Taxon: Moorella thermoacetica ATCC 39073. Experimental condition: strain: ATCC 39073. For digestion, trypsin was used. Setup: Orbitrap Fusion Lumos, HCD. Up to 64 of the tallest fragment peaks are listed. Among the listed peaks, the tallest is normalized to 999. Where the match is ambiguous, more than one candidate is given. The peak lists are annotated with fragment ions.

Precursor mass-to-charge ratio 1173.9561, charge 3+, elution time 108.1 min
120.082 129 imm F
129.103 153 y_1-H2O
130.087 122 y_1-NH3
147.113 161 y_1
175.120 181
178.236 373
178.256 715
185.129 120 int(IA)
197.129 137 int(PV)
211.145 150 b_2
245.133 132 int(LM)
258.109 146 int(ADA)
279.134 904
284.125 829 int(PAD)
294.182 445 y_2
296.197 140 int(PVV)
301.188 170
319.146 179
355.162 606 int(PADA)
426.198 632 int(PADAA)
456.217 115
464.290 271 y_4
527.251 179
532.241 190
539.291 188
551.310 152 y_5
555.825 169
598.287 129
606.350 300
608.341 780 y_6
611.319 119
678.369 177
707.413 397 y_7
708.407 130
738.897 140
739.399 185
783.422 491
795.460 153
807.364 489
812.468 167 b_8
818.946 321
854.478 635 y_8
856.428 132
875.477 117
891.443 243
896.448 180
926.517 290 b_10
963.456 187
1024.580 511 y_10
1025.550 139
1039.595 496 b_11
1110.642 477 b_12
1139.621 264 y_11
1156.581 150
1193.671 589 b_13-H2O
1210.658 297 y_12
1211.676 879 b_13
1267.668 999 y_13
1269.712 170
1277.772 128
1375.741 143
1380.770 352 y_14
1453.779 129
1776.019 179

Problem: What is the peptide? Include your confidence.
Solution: LPVVNFAAGGIATPADAALMMQLGADGIFVGSGIFK
Confidence: almost certain, 99%
Not ruled out: n/a

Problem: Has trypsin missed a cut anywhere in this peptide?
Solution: The peptide contains none.

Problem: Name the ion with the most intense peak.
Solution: The ion y_13 accounts for m/z 1267.668: the last 13 residues (GADGIFVGSGIFK), charge 1+.